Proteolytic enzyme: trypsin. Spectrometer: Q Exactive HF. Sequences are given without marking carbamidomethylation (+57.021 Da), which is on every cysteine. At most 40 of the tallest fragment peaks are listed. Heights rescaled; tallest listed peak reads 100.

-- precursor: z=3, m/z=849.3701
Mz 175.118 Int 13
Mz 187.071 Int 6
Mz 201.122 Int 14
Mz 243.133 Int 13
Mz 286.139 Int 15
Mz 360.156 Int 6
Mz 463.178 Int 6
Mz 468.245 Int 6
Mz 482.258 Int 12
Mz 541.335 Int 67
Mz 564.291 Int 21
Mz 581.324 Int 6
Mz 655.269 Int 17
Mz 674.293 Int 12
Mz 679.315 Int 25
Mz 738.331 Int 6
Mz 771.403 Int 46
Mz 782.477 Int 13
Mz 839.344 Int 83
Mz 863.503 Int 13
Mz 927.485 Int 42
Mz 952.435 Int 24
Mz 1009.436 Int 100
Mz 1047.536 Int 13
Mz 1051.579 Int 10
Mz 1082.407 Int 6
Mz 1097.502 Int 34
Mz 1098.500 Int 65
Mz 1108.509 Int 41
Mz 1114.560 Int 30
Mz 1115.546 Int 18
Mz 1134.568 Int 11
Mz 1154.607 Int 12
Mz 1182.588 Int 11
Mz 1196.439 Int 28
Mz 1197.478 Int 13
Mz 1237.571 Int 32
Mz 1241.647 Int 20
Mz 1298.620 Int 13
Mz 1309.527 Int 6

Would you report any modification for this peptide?
Yes. Reportable: oxidation on M7.

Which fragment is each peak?
  175.118 y1
  187.071 b2
  243.133 int IE
  286.139 int EVG
  463.178 b4
  564.291 y5
  679.315 y6
  839.344 y7
  952.435 y8
  1009.436 y9
  1082.407 b10
  1108.509 y10
  1196.439 b11
  1237.571 y11
  1309.527 b12

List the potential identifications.
EGFEGQM[Oxidation]TADNIEVGICDANGFR
Chance of being right: 99%
Close rivals: none

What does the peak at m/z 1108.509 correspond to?
The annotation at m/z 1108.509 is y10, which stands for the last 10 residues (VGICDANGFR), charge 1+.

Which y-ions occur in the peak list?
y1, y5, y6, y7, y8, y9, y10 and y11.